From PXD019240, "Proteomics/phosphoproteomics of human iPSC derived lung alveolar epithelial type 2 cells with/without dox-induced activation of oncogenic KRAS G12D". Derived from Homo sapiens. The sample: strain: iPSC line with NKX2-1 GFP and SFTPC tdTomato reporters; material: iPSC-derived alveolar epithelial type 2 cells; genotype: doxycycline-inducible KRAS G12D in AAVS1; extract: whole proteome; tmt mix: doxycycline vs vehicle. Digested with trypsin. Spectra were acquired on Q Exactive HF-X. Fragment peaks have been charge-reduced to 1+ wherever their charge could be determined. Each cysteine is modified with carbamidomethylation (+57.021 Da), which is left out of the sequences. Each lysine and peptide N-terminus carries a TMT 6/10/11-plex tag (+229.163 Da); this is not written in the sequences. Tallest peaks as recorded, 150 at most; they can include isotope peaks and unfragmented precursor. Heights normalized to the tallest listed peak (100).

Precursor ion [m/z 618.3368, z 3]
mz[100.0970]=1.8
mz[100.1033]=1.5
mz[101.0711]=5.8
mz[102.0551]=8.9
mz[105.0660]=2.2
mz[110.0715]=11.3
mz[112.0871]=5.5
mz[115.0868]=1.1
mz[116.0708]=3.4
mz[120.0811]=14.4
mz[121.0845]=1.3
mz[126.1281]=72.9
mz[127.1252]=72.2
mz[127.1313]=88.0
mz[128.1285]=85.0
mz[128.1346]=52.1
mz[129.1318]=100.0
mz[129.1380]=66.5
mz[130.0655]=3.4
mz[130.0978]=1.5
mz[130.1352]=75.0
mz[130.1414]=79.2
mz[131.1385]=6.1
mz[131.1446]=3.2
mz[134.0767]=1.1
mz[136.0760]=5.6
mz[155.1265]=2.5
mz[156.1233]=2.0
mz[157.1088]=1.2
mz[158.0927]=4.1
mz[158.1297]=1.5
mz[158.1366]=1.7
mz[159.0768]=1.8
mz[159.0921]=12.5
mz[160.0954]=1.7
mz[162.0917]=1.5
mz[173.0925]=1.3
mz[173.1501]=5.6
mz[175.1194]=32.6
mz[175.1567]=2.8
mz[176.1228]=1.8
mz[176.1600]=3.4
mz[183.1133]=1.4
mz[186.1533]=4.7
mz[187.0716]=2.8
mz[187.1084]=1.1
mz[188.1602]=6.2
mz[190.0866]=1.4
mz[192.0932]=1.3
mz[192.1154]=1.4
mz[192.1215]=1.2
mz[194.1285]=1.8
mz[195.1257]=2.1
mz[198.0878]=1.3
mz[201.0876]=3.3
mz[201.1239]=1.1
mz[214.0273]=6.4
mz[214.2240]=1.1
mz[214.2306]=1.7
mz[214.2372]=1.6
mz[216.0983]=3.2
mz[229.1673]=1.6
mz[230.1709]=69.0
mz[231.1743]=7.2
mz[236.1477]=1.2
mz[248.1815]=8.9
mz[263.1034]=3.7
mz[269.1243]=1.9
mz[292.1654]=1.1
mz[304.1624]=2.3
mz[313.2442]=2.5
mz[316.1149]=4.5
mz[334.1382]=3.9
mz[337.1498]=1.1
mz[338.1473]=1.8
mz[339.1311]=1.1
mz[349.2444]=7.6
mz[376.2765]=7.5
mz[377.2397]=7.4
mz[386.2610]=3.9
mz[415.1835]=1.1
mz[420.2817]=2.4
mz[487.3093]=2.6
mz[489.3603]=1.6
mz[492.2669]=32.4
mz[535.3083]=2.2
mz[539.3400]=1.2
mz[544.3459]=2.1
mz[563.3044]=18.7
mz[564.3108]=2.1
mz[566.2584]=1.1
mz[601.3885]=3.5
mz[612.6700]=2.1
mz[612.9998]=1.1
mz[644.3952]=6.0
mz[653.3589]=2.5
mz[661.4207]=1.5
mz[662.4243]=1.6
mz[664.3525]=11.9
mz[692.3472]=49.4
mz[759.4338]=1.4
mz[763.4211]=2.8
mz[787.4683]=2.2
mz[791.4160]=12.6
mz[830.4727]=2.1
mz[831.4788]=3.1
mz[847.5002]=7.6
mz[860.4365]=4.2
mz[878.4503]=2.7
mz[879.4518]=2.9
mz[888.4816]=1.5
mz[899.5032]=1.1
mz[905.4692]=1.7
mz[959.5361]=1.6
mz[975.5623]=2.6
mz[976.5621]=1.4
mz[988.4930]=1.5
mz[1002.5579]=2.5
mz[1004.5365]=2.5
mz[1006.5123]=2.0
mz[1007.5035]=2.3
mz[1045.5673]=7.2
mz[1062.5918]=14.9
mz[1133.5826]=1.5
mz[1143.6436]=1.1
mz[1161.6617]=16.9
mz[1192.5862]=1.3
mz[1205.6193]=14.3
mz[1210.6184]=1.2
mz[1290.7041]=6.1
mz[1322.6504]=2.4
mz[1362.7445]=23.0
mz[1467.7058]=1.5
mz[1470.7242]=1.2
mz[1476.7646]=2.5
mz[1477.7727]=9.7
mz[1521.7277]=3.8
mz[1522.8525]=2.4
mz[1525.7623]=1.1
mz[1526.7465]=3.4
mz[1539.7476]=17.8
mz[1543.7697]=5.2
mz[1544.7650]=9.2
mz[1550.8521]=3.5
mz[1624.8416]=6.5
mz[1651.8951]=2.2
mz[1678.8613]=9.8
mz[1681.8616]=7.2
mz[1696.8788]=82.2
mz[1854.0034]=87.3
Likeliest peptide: FDAEVSQWKER
Reliability: 99%
Close rivals: none in contention
Calculated monoisotopic mass: 1851.9885 Da | Explained intensity: 70% | Bond coverage: 10 of 10 | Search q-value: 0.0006 | Residues the ladder does not order: none
Annotated peaks:
175.1194 y1
304.1624 y2
661.4207 y3
847.5002 y4
975.5623 y5
1062.5918 y6
1161.6617 y7
1290.7041 y8
1476.7646 y10
377.2397 b1
492.2669 b2
563.3044 b3
692.3472 b4
791.4160 b5
878.4503 b6
1006.5123 b7
1192.5862 b8
157.1088 y1-H2O
158.0927 y1-NH3
644.3952 y3-NH3
830.4727 y4-NH3
1045.5673 y6-NH3
1143.6436 y7-H2O
860.4365 b6-H2O
988.4930 b7-H2O
349.2444 a1
535.3083 a3
664.3525 a4
763.4211 a5
316.1149 int DAE
415.1835 int DAEV
759.4338 int SQWK
101.0711 immonium Q
102.0551 immonium E
112.0871 immonium R-NH3
120.0811 immonium F
159.0921 immonium W
230.1709 tag ion
126.1281 reporter ion
127.1252 reporter ion
127.1313 reporter ion
128.1285 reporter ion
128.1346 reporter ion
129.1318 reporter ion
129.1380 reporter ion
130.1352 reporter ion
130.1414 reporter ion
131.1385 reporter ion
131.1446 reporter ion
121.0845 immonium F iso1
160.0954 immonium W iso1
176.1228 y1 iso1
231.1743 tag ion iso1
564.3108 b3 iso1
879.4518 b6 iso1
976.5621 y5 iso1